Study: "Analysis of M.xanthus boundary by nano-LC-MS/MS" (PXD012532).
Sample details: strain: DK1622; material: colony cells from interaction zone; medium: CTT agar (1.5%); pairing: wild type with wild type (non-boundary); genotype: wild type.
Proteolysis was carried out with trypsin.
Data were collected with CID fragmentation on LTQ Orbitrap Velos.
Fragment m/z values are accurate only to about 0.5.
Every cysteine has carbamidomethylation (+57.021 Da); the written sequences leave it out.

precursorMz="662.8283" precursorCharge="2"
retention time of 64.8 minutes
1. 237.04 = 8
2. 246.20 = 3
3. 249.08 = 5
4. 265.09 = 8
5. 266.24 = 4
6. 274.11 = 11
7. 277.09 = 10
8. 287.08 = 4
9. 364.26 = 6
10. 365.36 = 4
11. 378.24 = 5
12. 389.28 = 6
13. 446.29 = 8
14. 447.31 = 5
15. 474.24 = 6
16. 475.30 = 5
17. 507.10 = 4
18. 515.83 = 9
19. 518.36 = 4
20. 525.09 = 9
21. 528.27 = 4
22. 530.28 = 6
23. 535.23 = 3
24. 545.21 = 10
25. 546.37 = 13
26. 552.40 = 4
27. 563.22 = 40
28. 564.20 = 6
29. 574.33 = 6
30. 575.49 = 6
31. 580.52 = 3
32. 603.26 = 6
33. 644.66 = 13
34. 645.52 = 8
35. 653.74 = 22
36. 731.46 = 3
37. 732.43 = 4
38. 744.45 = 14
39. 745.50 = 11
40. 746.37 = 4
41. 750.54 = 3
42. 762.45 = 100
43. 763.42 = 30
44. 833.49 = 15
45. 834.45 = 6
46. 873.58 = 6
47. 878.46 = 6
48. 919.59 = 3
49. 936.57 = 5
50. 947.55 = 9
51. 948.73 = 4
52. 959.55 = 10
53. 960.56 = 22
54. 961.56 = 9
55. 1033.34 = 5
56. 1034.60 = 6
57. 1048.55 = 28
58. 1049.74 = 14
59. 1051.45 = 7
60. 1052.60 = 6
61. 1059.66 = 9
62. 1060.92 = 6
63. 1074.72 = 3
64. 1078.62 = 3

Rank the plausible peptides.
FETNAPLYDVR 0.99

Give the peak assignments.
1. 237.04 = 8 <unknown>
2. 246.20 = 3 <unknown>
3. 249.08 = 5 <a2>
4. 265.09 = 8 <unknown>
5. 266.24 = 4 <unknown>
6. 274.11 = 11 <y2>
7. 277.09 = 10 <b2>
8. 287.08 = 4 <unknown>
9. 364.26 = 6 <unknown>
10. 365.36 = 4 <unknown>
11. 378.24 = 5 <b3>
12. 389.28 = 6 <y3>
13. 446.29 = 8 <unknown>
14. 447.31 = 5 <unknown>
15. 474.24 = 6 <unknown>
16. 475.30 = 5 <unknown>
17. 507.10 = 4 <unknown>
18. 515.83 = 9 <y9-H2O^2>
19. 518.36 = 4 <unknown>
20. 525.09 = 9 <y9^2>
21. 528.27 = 4 <unknown>
22. 530.28 = 6 <unknown>
23. 535.23 = 3 <unknown>
24. 545.21 = 10 <b5-H2O>
25. 546.37 = 13 <unknown>
26. 552.40 = 4 <y4>
27. 563.22 = 40 <b5>
28. 564.20 = 6 <b5 isotope>
29. 574.33 = 6 <unknown>
30. 575.49 = 6 <unknown>
31. 580.52 = 3 <unknown>
32. 603.26 = 6 <unknown>
33. 644.66 = 13 <unknown>
34. 645.52 = 8 <unknown>
35. 653.74 = 22 <precursor-H2O^2>
36. 731.46 = 3 <unknown>
37. 732.43 = 4 <unknown>
38. 744.45 = 14 <y6-H2O>
39. 745.50 = 11 <unknown>
40. 746.37 = 4 <unknown>
41. 750.54 = 3 <unknown>
42. 762.45 = 100 <y6>
43. 763.42 = 30 <y6 isotope>
44. 833.49 = 15 <y7>
45. 834.45 = 6 <y7 isotope>
46. 873.58 = 6 <unknown>
47. 878.46 = 6 <unknown>
48. 919.59 = 3 <unknown>
49. 936.57 = 5 <b8>
50. 947.55 = 9 <y8>
51. 948.73 = 4 <y8 isotope>
52. 959.55 = 10 <unknown>
53. 960.56 = 22 <unknown>
54. 961.56 = 9 <unknown>
55. 1033.34 = 5 <unknown>
56. 1034.60 = 6 <unknown>
57. 1048.55 = 28 <y9>
58. 1049.74 = 14 <y9 isotope>
59. 1051.45 = 7 <b9>
60. 1052.60 = 6 <unknown>
61. 1059.66 = 9 <unknown>
62. 1060.92 = 6 <unknown>
63. 1074.72 = 3 <unknown>
64. 1078.62 = 3 <unknown>

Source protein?
Phosphate-selective porin O and P (MXAN_0562, Q1DEU2), residues 399 to 409.

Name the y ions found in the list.
y2, y3, y4, y6, y7, y8 and y9.

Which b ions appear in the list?
b2, b3, b5, b8 and b9.